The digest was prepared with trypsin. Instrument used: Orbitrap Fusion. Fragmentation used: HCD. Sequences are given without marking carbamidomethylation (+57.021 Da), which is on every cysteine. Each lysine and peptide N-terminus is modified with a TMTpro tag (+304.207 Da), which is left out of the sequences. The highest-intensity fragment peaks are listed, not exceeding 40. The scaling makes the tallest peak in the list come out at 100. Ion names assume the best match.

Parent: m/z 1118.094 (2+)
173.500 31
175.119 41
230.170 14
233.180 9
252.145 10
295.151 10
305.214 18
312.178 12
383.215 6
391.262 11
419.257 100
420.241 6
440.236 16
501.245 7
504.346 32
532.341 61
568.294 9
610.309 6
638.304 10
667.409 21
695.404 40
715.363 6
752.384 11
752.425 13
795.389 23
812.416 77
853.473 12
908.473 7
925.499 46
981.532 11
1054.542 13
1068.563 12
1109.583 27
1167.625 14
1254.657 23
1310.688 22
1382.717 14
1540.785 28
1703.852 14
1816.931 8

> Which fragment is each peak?
| m/z | ion |
|---|---|
| 175.12 | y1 +R |
| 312.18 | y2 +H |
| 383.22 | y3 +A |
| 440.24 | y4 +G |
| 568.29 | y5 +Q |
| 715.36 | y6 +F |
| 812.42 | y7 +P |
| 925.50 | y8 +L |
| 1054.54 | y9 +E |
| 1167.63 | y10 +L |
| 1254.66 | y11 +S |
| 1382.72 | y12 +Q |
| 1540.79 | y14 +GT |
| 1703.85 | y15 +Y |
| 1816.93 | y16 +L |
| 419.26 | b1 +N |
| 532.34 | b2 +L |
| 695.40 | b3 +Y |
| 752.43 | b4 +G |
| 853.47 | b5 +T |
| 981.53 | b6 +Q |
| 1068.56 | b7 +S |
| 1310.69 | b9 +LE |
| 295.15 | y2-NH3 |
| 795.39 | y7-NH3 |
| 908.47 | y8-NH3 |
| 391.26 | a1 |
| 504.35 | a2 |
| 667.41 | a3 |
| 1109.58 | p-NH3^2 |
| 501.25 | int PFQGA |
| 638.30 | int PFQGAH |
| 305.21 | cleaved tag |

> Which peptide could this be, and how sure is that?
NLYGTQSLELPFQGAHR (99%)

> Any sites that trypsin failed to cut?
Zero missed sites.

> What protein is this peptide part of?
Myelin-associated glycoprotein (Mag, P07722), residues 492 to 508 (other genes whose proteins hold it: 1).